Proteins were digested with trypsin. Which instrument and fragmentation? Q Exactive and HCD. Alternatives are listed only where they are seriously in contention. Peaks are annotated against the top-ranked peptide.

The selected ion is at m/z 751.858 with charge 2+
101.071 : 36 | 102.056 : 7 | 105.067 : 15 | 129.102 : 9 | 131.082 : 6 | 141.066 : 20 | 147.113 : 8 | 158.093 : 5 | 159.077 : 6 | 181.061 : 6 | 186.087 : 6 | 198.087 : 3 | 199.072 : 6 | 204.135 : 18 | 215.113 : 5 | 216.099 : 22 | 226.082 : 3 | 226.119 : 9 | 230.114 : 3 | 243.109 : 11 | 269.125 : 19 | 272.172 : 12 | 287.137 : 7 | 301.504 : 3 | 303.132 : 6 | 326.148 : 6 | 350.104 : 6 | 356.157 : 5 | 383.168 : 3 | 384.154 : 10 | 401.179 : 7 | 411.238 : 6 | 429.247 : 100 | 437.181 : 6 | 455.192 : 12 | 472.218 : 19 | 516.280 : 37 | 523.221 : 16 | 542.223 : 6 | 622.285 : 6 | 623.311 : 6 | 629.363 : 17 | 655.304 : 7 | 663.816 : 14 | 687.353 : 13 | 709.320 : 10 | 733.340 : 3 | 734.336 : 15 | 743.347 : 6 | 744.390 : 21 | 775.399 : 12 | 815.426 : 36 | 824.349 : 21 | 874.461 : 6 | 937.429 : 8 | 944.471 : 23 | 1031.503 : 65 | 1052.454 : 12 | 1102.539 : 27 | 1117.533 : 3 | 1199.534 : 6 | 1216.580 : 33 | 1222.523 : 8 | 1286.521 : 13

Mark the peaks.
101.07 Imm-Q | 102.06 Imm-E | 129.10 y1-H2O | 131.08 a2 | 141.07 b2-H2O | 147.11 y1 | 158.09 internal-NA-CO | 159.08 b2 | 186.09 internal-NA | 204.14 y2 | 215.11 internal-QN-CO | 226.12 internal-PQ | 230.11 internal-TQ | 243.11 internal-QN | 269.13 b3-H2O | 287.14 b3 | 383.17 b4-H2O | 384.15 b4-NH3 | 401.18 b4 | 411.24 y4-H2O | 429.25 y4 | 455.19 b5-NH3 | 472.22 b5 | 516.28 y5 | 542.22 b6-NH3 | 629.36 y6 | 663.82 y13-H2O^2+ | 743.35 precursor-NH3^2+ | 744.39 y7 | 815.43 y8 | 944.47 y9 | 1031.50 y10 | 1102.54 y11 | 1216.58 y12

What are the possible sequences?
* GTQNASEADLSPQGK - 0.99

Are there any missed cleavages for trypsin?
Count: 0.

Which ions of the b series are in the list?
b2, b3, b4 and b5.

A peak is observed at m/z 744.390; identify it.
m/z: 744.390 | Ion: y7 | Description: the last 7 residues (DLSPQGK), charge 1+